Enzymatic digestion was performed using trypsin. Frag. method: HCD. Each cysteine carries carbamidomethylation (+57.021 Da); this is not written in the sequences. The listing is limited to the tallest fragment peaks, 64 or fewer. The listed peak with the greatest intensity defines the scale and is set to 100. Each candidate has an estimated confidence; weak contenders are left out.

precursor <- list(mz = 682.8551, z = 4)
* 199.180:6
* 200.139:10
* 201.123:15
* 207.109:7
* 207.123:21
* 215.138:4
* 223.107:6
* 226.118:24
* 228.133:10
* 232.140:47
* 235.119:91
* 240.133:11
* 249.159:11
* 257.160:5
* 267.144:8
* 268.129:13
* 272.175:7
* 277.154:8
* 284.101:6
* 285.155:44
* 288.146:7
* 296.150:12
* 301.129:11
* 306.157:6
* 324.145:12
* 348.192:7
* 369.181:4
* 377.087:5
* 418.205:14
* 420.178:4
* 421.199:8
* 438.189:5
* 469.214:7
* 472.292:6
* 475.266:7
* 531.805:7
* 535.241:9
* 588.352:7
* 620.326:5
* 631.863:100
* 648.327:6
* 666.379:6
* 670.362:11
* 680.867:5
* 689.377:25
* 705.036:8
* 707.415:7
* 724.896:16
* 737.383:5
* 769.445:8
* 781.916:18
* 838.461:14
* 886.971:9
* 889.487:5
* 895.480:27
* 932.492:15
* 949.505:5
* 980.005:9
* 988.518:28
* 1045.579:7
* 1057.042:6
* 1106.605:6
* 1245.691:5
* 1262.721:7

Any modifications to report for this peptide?
Yes, the peptide has deamidation on N13.

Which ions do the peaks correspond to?
631.863 -> y(11)++; 235.119 -> internal PH; 232.140 -> y(2); 285.155 -> b(3); 988.518 -> y(17)++; 895.480 -> y(16)++; 689.377 -> y(12)++; 207.123 -> internal PH-CO; 781.916 -> y(14)++; 724.896 -> y(13)++; 932.492 -> y(8)-NH3; 201.123 -> internal SL; 838.461 -> y(15)++; 418.205 -> y(4); 268.129 -> b(3)-NH3; 324.145 -> internal HW; 296.150 -> internal HW-CO; 249.159 -> internal IY-CO; 301.129 -> internal WN; 670.362 -> y(6)-NH3; 228.133 -> internal NI; 200.139 -> internal NI-CO; 980.005 -> y(17)-NH3++; 535.241 -> internal PHWN; 886.971 -> y(16)-NH3++; 705.036 -> y(18)+++; 277.154 -> internal IY; 421.199 -> internal PHW; 267.144 -> b(3)-H2O; 588.352 -> y(10)++; 1045.579 -> y(9)-NH3; 348.192 -> internal IYA; 1262.721 -> y(11); 531.805 -> y(9)++; 475.266 -> y(8)++; 1057.042 -> y(18)++; 306.157 -> internal APH; 648.327 -> internal PHWNI; 737.383 -> y(19)+++; 680.867 -> y(12)-NH3++; 257.160 -> a(3); 438.189 -> internal HWN; 1245.691 -> y(11)-NH3

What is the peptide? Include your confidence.
NGIYAPHWNINAN[Deamidated]SLLYVIRGEGR
Match confidence: very strong, 99%

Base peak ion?
m/z: 631.863 | Ion: y(11)++ | Description: the last 11 residues (SLLYVIRGEGR), charge 2+

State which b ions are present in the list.
b3.

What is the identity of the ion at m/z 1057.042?
m/z 1057.042 corresponds to y(18)++, i.e. the last 18 residues (HWNINANSLLYVIRGEGR), charge 2+.

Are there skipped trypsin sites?
1 missed: after R20.